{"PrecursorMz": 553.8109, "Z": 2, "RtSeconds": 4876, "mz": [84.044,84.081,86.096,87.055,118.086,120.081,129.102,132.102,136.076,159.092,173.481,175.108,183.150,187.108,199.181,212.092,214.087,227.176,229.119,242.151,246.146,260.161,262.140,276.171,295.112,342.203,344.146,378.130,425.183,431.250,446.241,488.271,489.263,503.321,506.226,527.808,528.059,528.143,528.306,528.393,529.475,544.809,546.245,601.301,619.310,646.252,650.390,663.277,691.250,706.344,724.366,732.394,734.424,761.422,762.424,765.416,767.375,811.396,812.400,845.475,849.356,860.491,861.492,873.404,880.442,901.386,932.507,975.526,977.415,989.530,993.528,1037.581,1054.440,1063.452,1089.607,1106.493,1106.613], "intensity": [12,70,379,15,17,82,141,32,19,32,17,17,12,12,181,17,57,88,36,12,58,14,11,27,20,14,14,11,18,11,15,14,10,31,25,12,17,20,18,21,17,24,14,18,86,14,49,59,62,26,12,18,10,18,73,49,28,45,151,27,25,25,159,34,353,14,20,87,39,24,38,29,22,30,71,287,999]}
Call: LLDDFKISGV
P(correct): 99%
Also possible: nothing close
Modified residues: none | Chemical formula: C51H83N11O16 | Calculated mass: 1105.6019 Da | Explained intensity: 56% | Cleavages seen: 9 of 9 | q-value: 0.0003 | Species: Homo sapiens | Observed mass: 1105.607 Da
Fragment annotation:
immonium K-NH3: 84.08
immonium L/I: 86.10
y1: 118.09
immonium F: 120.08
y2: 175.11
a2: 199.18
b2: 227.18
y3: 262.14
b3: 342.20
internal LDD: 344.15
internal DDF: 378.13
y5: 503.32
internal DDFK: 506.23
parent-H2O^2: 544.81
y6: 650.39
b6: 732.39
y7: 765.42
b7: 845.48
y8: 880.44
b8: 932.51
y9-H2O: 975.53
b9: 989.53
y9: 993.53
parent: 1106.61
Likely interfering peptide: SM(ox)NSNIWQI, charge 2, m/z 554.76; its peaks: y1 132.10, y2 260.16, y3 446.24, b6 663.28, b7 849.36, b8 977.42

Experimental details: The sample was sourced from Homo sapiens. Sample details: run type: fraction series; strain: SK-N-MC expressing HLA-A*02:01; material: cells; health: Ewing sarcoma; treatment: untreated; extract: HLA class I peptides (bb7.2 immunoprecipitation); fraction: 7. These peptides were analyzed without prior protease digestion. MS used: Orbitrap Fusion.